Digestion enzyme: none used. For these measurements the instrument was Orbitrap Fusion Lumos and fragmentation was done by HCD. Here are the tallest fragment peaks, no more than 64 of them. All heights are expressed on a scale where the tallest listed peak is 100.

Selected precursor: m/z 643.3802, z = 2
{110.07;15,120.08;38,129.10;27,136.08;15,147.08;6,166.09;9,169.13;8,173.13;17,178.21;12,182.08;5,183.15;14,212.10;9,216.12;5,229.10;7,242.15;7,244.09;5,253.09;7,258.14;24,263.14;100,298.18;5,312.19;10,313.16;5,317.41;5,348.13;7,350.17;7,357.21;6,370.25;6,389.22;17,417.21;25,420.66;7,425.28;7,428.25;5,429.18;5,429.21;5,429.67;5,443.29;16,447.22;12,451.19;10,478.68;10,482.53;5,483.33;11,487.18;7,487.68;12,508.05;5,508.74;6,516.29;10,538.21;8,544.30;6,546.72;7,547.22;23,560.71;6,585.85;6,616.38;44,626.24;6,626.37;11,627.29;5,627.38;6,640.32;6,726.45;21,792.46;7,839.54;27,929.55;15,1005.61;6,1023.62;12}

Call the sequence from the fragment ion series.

The neutral mass calculated from the precursor m/z 643.3802 and charge 2+ is 1284.746 Da.

For the y series, read from the C-terminus and start from water plus a proton (19.018):
y1 166.09: +147.07 = F
y2 263.14: +97.05 = P
y3 350.17: +87.03 = S
y4 447.22: +97.05 = P
y? 929.55: +482.33 = residues left unassigned
Remainder from the last y ion to MH+: 356.20 = residues left unassigned

Series: b; read from: N-terminus; start: a proton (1.007):
b? 258.14: +257.13 = possibly A + W, or E + K, or R + T
b? 357.21: +99.07 = V
b? 428.25: +71.04 = A
b? 627.38: +199.13 = possibly A + K
b? 726.45: +99.07 = V
b? 839.54: +113.09 = L/I
b? 1023.62: +184.08 = possibly P + S
From the end of the b ladder to the whole peptide (MH+, less water): 244.12 = possibly F + P, or L/I + M

The steps fix <257.13>VA<199.13>VLPSPF, where a mass stands for residues that they leave open. Each L may be isoleucine.

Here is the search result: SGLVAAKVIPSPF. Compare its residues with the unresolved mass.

257.13: SGL, 257.138 by calculation
199.13: AK, 199.132 by calculation
Its calculated mass is 1284.744 Da, and the precursor gives 1284.746.

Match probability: 0.99
Peak identities:
120.08,immonium F
166.09,y1
242.15,internal VAA
258.14,b3
263.14,y2
298.18,internal IPS
350.17,y3
357.21,b4
370.25,internal VAAK
428.25,b5
429.21,y4-H2O
447.22,y4
627.38,b7
726.45,b8
839.54,b9
929.55,y9
1005.61,b11-H2O
1023.62,b11